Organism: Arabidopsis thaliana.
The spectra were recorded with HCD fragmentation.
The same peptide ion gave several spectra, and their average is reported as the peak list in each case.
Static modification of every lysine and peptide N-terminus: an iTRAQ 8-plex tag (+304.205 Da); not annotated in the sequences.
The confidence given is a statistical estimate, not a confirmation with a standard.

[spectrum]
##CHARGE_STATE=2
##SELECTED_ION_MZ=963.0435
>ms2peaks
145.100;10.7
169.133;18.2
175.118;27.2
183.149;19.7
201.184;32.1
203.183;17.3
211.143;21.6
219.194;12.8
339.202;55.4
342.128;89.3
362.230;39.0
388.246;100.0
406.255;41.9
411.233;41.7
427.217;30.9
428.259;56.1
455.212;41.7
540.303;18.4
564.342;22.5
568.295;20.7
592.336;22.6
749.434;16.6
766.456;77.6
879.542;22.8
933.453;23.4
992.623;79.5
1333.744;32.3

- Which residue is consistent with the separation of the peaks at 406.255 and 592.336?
  Taking the difference yields 186.081, in agreement with tryptophan (W), residue mass 186.079.

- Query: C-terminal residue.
  Arginine, symbol R.

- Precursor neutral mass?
  1924.072 Da, from (m/z − 1.00728) × 2.

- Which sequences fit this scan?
  TWPEDILPLQPVGR
Probability correct: 0.99

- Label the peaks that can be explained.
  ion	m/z
int PED	342.128
y9	992.623
y7	766.456
y4	428.259
int PLQ	339.202
b1	406.255
y4-NH3	411.233
int PEDI	455.212
y12	1333.744
y1	175.118
b5	933.453
y8	879.542
b2	592.336
a2	564.342
int LP	211.143
int PEDIL	568.295
int LP-CO	183.149
y7-NH3	749.434

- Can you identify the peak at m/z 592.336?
  The peak at m/z 592.336 is b2: the first 2 residues (TW), charge 1+.